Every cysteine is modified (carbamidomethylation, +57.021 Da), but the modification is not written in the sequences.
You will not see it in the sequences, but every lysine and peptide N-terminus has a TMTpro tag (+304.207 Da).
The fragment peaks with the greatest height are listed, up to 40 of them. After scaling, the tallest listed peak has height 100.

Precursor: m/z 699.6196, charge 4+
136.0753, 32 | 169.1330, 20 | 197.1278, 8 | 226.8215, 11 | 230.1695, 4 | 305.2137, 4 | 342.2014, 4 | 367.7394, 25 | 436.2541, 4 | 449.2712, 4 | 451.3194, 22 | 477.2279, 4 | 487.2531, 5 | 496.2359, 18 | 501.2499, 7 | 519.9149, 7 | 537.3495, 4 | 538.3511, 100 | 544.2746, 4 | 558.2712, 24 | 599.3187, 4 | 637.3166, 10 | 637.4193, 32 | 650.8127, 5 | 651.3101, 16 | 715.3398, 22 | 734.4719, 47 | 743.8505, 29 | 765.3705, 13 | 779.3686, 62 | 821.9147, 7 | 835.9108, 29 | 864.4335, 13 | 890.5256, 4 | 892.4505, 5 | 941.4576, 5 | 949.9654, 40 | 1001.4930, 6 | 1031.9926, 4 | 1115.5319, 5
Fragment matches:
538.3511	y2
779.3686	b10(2+)
734.4719	y4
949.9654	b13(2+)
637.4193	y3
136.0753	Imm-Y
835.9108	b11(2+)
743.8505	b9(2+)
367.7394	y4(2+)
558.2712	b6(2+)
715.3398	b8(2+)
451.3194	y1
169.1330	int(PV-CO)
496.2359	b9(3+)
651.3101	b7(2+)
864.4335	b4
197.1278	int(PV)
501.2499	b5(2+)
519.9149	b10(3+)
1001.4930	b5
892.4505	b12(2+)
1115.5319	b6
941.4576	b13-NH3(2+)
436.2541	b1
305.2137	intact tag
449.2712	y5(2+)
599.3187	b2
477.2279	b8(3+)
342.2014	int(LLD)
Interpretation: MYQHHNWQGALLDYPVSK (confidence 99%)
Mods: only the fixed ones
Calculated monoisotopic mass: 2794.4510 Da
Intensity explained: 90%
Bond coverage: 16 of 17
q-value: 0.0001
Precursor neutral mass: 2794.449 Da
Order not fixed by the main ion series: Q3-H4

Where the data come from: The peptides come from proteins digested with trypsin. Run on Orbitrap Fusion Lumos.